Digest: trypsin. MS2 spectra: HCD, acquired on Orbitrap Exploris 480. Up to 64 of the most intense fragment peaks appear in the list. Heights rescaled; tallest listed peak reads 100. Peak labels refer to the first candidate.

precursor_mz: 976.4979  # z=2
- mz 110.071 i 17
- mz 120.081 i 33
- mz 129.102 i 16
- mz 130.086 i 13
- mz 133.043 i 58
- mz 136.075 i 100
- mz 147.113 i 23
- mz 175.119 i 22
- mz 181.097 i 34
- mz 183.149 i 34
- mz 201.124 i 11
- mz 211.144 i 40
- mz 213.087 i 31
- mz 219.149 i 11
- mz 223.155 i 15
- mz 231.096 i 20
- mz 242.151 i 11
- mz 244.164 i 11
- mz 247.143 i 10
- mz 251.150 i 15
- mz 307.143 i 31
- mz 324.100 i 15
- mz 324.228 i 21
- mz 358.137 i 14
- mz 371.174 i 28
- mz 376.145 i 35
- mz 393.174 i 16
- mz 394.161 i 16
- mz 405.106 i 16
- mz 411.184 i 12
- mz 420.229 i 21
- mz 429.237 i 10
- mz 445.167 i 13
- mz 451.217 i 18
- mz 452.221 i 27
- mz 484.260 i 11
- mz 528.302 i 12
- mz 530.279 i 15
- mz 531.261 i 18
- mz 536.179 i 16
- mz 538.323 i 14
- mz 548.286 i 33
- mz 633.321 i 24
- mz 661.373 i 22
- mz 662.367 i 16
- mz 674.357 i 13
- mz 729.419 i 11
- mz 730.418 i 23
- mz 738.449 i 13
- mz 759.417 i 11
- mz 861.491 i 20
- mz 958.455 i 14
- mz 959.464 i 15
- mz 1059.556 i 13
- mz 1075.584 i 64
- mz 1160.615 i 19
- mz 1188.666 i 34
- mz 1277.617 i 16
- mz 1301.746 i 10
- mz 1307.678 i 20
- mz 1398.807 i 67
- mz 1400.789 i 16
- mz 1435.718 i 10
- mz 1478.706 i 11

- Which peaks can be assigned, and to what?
  * 129.102 = y1-H2O
* 130.086 = y1-NH3
* 133.043 = Imm-C(cam)
* 136.075 = Imm-Y
* 147.113 = y1
* 183.149 = int PL-CO
* 201.124 = int SL
* 211.144 = int PL
* 213.087 = b2-H2O
* 231.096 = b2
* 242.151 = int IQ
* 307.143 = y2
* 324.100 = int YC(+57.02)
* 324.228 = int PLI
* 371.174 = int C(+57.02)PL
* 376.145 = b3-H2O
* 394.161 = b3
* 420.229 = y3
* 429.237 = int DSLI
* 484.260 = int C(+57.02)PLI
* 530.279 = y4-H2O
* 531.261 = y4-NH3
* 536.179 = b4-H2O
* 538.323 = int PLIVD
* 548.286 = y4
* 661.373 = y5
* 861.491 = y7
* 958.455 = b8-H2O
* 959.464 = b8-H2O isotope
* 1075.584 = y9
* 1188.666 = y10
* 1301.746 = y11
* 1398.807 = y12

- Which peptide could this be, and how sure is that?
  ETYC(+57.02)PLIVDSLIQLC(+57.02)K (0.99)
Probable co-eluting peptide: DEC(+57.02)LQFTANALALAMER (2+), giving y1 175.119, b3 405.106, y10 1059.556, y11 1160.615, y12 1307.678